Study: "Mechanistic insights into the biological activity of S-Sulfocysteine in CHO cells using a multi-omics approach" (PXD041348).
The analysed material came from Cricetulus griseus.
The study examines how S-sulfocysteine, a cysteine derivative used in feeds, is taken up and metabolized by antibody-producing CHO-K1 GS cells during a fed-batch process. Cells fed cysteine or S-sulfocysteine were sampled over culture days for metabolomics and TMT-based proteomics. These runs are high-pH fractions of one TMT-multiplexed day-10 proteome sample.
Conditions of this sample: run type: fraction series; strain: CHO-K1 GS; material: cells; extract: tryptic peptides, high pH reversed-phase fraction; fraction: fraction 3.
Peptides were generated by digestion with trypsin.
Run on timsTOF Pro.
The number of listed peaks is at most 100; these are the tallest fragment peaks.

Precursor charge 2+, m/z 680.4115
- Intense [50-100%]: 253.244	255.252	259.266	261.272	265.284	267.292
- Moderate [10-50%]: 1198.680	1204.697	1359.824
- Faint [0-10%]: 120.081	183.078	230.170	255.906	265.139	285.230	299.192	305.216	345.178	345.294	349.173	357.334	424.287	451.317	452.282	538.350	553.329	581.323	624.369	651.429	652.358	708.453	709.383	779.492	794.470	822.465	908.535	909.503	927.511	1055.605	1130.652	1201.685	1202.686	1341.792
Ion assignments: 451.32 y1 +K[TMTpro], 538.35 y2 +S, 651.43 y3 +I, 708.45 y4 +G, 779.49 y5 +A, 908.54 y6 +E, 452.28 b1 +[TMTpro]-F, 581.32 b2 +E, 652.36 b3 +A, 709.38 b4 +G, 822.47 b5 +I, 909.50 b6 +S, 424.29 a1, 553.33 a2, 624.37 a3, 794.47 a5, 120.08 F immonium, 305.22 whole tag
Putative peptide: [TMTpro]-FEAGISK[TMTpro]
Assignment confidence: 90%
Modified residues: a TMTpro tag on the N-terminus and a TMTpro tag on K7 | Chemical formula: C50[13C]14H104N10[15N]4O17 | Theoretical neutral mass: 1358.8055 Da